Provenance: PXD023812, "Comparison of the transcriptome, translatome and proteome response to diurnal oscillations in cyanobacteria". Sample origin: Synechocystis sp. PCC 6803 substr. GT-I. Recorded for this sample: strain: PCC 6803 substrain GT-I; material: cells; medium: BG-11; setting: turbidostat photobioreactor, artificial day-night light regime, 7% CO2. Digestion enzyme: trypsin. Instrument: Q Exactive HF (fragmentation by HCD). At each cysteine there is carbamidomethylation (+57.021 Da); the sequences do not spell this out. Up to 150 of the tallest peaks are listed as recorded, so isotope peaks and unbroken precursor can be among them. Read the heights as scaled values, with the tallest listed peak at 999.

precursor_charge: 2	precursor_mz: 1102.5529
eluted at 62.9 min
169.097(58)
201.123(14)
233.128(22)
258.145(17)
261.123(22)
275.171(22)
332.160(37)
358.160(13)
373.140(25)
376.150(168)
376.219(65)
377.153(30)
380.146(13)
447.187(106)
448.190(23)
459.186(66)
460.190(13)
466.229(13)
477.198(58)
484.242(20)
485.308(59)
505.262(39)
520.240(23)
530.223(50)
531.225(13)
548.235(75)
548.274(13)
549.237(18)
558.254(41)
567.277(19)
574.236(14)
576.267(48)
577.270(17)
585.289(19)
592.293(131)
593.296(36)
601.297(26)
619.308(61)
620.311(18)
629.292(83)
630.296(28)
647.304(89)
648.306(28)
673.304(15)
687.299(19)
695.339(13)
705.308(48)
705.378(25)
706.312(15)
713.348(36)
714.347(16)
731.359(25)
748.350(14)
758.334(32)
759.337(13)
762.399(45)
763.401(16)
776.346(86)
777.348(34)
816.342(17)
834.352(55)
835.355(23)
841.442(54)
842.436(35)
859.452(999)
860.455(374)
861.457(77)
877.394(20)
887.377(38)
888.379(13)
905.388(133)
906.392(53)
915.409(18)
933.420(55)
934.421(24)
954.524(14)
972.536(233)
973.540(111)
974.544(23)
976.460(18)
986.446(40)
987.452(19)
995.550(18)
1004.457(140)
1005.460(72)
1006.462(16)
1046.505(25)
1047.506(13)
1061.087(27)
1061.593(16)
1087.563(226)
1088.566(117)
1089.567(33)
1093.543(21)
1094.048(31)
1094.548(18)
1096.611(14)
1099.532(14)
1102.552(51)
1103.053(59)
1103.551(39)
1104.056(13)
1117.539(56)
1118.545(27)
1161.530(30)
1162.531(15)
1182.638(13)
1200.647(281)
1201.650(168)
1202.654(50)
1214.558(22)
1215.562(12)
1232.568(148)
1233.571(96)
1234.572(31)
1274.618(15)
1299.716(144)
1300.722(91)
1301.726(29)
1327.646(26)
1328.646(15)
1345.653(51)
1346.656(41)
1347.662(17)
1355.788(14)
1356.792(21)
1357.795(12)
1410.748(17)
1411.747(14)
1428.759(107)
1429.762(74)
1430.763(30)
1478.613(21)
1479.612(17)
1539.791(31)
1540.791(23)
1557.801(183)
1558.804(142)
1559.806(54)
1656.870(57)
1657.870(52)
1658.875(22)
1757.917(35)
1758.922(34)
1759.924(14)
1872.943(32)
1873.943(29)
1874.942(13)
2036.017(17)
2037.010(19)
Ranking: {"APYDTVEEVLDIPGLSETQK": 0.99}
Mods: none | Calculated monoisotopic mass: 2203.0896 Da | Mass error: +0.7 ppm | Taxon: Synechocystis sp. | Observed mass: 2203.091 Da | Residues the ladder does not order: A1-P2, Q19-K20
Fragment matches: 275.171: y2, 376.219: y3, 505.262: y4, 592.293: y5, 705.378: y6, 762.399: y7, 859.452: y8, 972.536: y9, 1087.563: y10, 1200.647: y11, 1299.716: y12, 1428.759: y13, 1557.801: y14, 1656.870: y15, 1757.917: y16, 1872.943: y17, 2036.017: y18, 169.097: b2, 332.160: b3, 447.187: b4, 548.235: b5, 647.304: b6, 776.346: b7, 905.388: b8, 1004.457: b9, 1117.539: b10, 1232.568: b11, 1345.653: b12, 258.145: y2-NH3, 841.442: y8-H2O, 954.524: y9-H2O, 1182.638: y11-H2O, 1410.748: y13-H2O, 1539.791: y14-H2O, 530.223: b5-H2O, 629.292: b6-H2O, 758.334: b7-H2O, 887.377: b8-H2O, 986.446: b9-H2O, 1099.532: b10-H2O, 1214.558: b11-H2O, 1327.646: b12-H2O, 520.240: a5, 619.308: a6, 748.350: a7, 877.394: a8, 976.460: a9, 1093.543: prec-H2O^2, 1094.048: prec-NH3^2, 1102.552: prec^2, 201.123: TV internal, 233.128: PY-CO internal, 261.123: PY internal, 358.160: VEE internal, 376.150: PYD internal, 380.146: YDT internal, 477.198: PYDT internal, 484.242: PGLSE internal, 576.267: PYDTV internal, 585.289: PGLSET internal, 705.308: PYDTVE internal, 377.153: PYD internal isotope, 448.190: b4 isotope, 531.225: b5-H2O isotope, 549.237: b5 isotope, 577.270: PYDTV internal isotope, 593.296: y5 isotope, 620.311: a6 isotope, 630.296: b6-H2O isotope, 648.306: b6 isotope, 706.312: PYDTVE internal isotope, 759.337: b7-H2O isotope, 763.401: y7 isotope, 777.348: b7 isotope, 860.455: y8 isotope, 861.457: y8 2nd isotope, 888.379: b8-H2O isotope, 906.392: b8 isotope, 973.540: y9 isotope, 974.544: y9 2nd isotope, 987.452: b9-H2O isotope, 1005.460: b9 isotope, 1006.462: b9 2nd isotope, 1088.566: y10 isotope, 1089.567: y10 2nd isotope, 1094.548: prec-NH3^2 isotope, 1103.053: prec^2 isotope, 1103.551: prec^2 2nd isotope, 1104.056: prec^2 3rd isotope, 1118.545: b10 isotope, 1201.650: y11 isotope, 1202.654: y11 2nd isotope, 1215.562: b11-H2O isotope, 1233.571: b11 isotope, 1234.572: b11 2nd isotope, 1300.722: y12 isotope, 1301.726: y12 2nd isotope, 1328.646: b12-H2O isotope, 1346.656: b12 isotope, 1347.662: b12 2nd isotope, 1411.747: y13-H2O isotope, 1429.762: y13 isotope, 1430.763: y13 2nd isotope, 1540.791: y14-H2O isotope, 1558.804: y14 isotope, 1559.806: y14 2nd isotope, 1657.870: y15 isotope, 1658.875: y15 2nd isotope, 1758.922: y16 isotope, 1759.924: y16 2nd isotope, 1873.943: y17 isotope, 1874.942: y17 2nd isotope, 2037.010: y18 isotope